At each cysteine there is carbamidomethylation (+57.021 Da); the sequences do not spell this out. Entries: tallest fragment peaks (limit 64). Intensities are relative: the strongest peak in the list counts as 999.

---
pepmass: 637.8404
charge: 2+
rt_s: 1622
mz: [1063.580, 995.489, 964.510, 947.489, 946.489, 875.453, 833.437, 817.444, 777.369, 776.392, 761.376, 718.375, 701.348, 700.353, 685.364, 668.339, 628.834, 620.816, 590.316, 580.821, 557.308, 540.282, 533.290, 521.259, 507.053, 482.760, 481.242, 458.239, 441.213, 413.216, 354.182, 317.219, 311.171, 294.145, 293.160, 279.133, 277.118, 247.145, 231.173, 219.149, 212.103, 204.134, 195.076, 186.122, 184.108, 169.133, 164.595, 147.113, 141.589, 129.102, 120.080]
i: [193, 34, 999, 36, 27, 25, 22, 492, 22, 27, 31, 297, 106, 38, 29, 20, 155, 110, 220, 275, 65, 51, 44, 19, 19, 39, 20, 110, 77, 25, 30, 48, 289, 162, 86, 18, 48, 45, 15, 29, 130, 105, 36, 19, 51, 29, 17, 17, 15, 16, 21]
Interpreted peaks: y_1 +K at 147.113, y_2 +G at 204.134, y_3 +I at 317.219, y_5 +SE at 533.290, y_6 +G at 590.316, y_7 +Q at 718.375, y_8 +V at 817.444, y_9 +F at 964.510, y_9^2 at 482.760, y_10 +V at 1063.580, y_11^2 +P at 580.821, b_2 +NP at 212.103, b_3 +V at 311.171, b_4 +F at 458.239, b_5 +V at 557.308, b_6 +Q at 685.364, y_1-H2O at 129.102, y_2-H2O at 186.122, y_7-H2O at 700.353, y_7-NH3 at 701.348, y_9-H2O at 946.489, y_9-NH3 at 947.489, b_2-NH3 at 195.076, b_3-H2O at 293.160, b_3-NH3 at 294.145, b_4-NH3 at 441.213, b_5-NH3 at 540.282, b_6-NH3 at 668.339, a_2 at 184.108, parent-H2O^2 at 628.834, VF-CO internal at 219.149, VF internal at 247.145, F immonium at 120.080
Best hit: NPVFVQGSEIGK
Match probability: 99%
Modified residues: none
Precursor error: -0.3 ppm
Matched intensity: 89%
Bonds covered: 10 of 11
Protein match: Magnesium transporter MgtE (FEAC_05550, A0A0D8FXD7)
Position in protein: 13-24
Protein's organism: Ferrimicrobium acidiphilum
Order not shown by the fragments: S8-E9

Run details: Taxon: Ferrimicrobium acidiphilum DSM 19497. Conditions of this sample: strain: DSM 19497; material: cells. The digesting enzyme was trypsin. The mass spectrometer used was Orbitrap Fusion, with HCD as the fragmentation method.